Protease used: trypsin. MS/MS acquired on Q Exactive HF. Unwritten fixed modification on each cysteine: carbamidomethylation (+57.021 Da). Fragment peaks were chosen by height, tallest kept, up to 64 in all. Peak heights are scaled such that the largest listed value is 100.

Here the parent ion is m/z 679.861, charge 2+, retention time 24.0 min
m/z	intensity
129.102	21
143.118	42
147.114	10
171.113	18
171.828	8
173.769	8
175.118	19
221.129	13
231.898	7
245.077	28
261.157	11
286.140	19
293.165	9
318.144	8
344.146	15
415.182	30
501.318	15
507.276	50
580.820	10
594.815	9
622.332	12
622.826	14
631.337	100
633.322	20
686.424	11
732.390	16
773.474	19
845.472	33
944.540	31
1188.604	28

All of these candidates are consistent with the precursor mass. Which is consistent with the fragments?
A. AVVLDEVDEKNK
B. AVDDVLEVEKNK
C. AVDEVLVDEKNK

The answer is AVDEVLVDEKNK, option C.

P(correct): 99%
Peak assignments: 143.118 is a_2 | 845.472 is y_7 | 944.540 is y_8 | 415.182 is b_4 | 1188.604 is y_10 | 245.077 is int DE | 129.102 is y_1-H2O | 633.322 is y_5 | 286.140 is b_3 | 171.113 is b_2 | 732.390 is y_6 | 344.146 is int VDE | 261.157 is y_2 | 147.114 is y_1 | 594.815 is y_10 2+